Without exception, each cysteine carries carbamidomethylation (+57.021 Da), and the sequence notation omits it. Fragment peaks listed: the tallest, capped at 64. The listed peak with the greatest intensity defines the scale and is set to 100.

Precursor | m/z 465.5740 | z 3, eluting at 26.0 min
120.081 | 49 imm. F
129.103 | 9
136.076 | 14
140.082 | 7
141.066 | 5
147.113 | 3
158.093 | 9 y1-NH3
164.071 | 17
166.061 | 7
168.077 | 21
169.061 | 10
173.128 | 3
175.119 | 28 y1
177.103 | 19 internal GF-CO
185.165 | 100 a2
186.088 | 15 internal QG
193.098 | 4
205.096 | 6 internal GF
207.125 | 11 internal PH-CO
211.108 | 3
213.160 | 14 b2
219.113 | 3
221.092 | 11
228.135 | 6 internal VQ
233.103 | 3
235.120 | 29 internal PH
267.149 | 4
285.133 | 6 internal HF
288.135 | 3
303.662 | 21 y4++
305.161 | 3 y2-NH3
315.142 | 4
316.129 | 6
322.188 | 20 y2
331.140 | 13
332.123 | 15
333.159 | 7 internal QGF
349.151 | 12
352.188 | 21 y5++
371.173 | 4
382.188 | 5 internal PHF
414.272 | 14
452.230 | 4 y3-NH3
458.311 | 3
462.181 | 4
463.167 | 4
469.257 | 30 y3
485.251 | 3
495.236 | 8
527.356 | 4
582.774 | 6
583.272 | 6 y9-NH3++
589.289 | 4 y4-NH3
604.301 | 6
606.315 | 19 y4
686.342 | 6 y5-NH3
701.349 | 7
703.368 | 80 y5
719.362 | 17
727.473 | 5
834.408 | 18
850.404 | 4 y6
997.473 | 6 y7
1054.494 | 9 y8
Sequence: LVQGFM(+15.99)PHFFR (99%)
Molecular formula: C67H95N17O14S | Monoisotopic mass: 1393.6965 Da | Matched intensity: 65% | Cleavages seen: 9 of 10 | Protein match: Plasminogen activator inhibitor 1 (SERPINE1, P05121) | Species: Homo sapiens | Observed mass: 1393.700 Da

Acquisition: The sample comes from Homo sapiens. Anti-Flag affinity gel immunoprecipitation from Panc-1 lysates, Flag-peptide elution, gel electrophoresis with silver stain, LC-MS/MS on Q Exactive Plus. Conditions of this sample: strain: Panc-1; material: pancreatic ductal adenocarcinoma cells; treatment: pull-down with bait Flag-PAI-1; extract: anti-Flag immunoprecipitate. Peptides were generated by digestion with trypsin. Measured on Q Exactive Plus (HCD).